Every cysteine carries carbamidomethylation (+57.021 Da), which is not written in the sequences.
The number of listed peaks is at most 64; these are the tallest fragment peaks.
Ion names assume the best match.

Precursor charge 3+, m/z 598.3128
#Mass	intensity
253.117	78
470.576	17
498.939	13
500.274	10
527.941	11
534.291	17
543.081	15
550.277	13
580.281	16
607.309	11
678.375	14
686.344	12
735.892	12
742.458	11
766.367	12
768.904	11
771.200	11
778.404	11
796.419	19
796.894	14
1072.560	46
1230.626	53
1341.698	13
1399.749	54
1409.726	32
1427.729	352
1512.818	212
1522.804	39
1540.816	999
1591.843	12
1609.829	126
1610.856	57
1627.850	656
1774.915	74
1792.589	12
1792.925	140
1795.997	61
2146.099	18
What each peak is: y2 +SF 253.12, b5 500.27, b7 +HE 766.37, b10^2 +HPV 550.28, b11^2 +N 607.31, b12 +K(+86.04) 1427.73, b13 +I 1540.82, b14 +S 1627.85, b12-H2O 1409.73, b13-H2O 1522.80, b14-H2O 1609.83, a13 1512.82, p 1792.93
ID: TGVIEHEHPVNK(+86.04)ISF
Posterior probability: 0.90
Calculated monoisotopic mass: 1791.9155 Da
Share of listed intensity explained: 82%
Cleavages seen: 7 of 14
Protein match: Disabled homolog 2 (Dab2, P98078)
Protein positions: 109-123
Organism: Mus musculus
Specificity: one end was not made by the enzyme

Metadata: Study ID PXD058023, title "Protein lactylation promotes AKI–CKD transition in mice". Sample from Mus musculus. Sample conditions: material: kidney. Protease used: trypsin. Which instrument? timsTOF Pro. Multiply charged fragments may be listed at their singly charged m/z, since the data were charge-deconvoluted.